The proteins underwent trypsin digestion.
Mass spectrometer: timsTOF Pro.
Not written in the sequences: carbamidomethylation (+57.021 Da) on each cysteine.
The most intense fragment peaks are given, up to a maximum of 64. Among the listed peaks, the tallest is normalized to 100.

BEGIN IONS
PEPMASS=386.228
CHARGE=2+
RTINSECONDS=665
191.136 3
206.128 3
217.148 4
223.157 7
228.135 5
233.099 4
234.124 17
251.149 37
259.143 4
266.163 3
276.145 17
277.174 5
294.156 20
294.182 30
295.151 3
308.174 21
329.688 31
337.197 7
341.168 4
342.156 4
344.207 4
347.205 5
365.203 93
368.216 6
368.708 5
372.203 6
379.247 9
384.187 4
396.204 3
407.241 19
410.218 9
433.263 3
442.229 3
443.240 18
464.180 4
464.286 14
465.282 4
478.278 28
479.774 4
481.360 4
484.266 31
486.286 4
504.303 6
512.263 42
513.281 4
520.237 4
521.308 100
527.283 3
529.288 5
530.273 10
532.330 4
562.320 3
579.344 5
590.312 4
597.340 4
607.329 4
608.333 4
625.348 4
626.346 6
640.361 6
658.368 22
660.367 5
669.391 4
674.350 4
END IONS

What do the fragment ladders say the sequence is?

Precursor m/z 386.228, charge 2+, neutral mass 770.441 Da.

y ladder from the C-terminus, baseline water + proton = 19.018:
y2 294.182: +275.164 = a gap, perhaps F + K
y4 464.286: +170.104 = a gap, perhaps A + V, or G + L/I
y5 521.308: +57.022 = G
y6 658.368: +137.060 = H
From the last y ion to the intact peptide (MH+): 113.08 = L/I

From the N-terminus, the b series, with one proton (1.007) as its origin:
b2 251.149: +250.142 = a gap, perhaps H + L/I
b3 308.174: +57.025 = G
b4 407.241: +99.067 = V
b5 478.278: +71.037 = A
b6 625.348: +147.070 = F
Interval from the last b ion to the full peptide (MH+ less H2O): 128.09 = K

It matches LHGVAFK, which is 770.444 Da by calculation. The masses do not tell L from I, so that choice is not read from the ladders.

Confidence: 0.99
Fragment assignments: 521.308 is y5, 251.149 is b2, 329.688 is y6 2+, 294.182 is y2, 478.278 is b5, 658.368 is y6, 308.174 is b3, 294.156 is int HGV, 407.241 is b4, 464.286 is y4, 379.247 is a4, 223.157 is a2, 228.135 is int GVA, 607.329 is b6-H2O, 625.348 is b6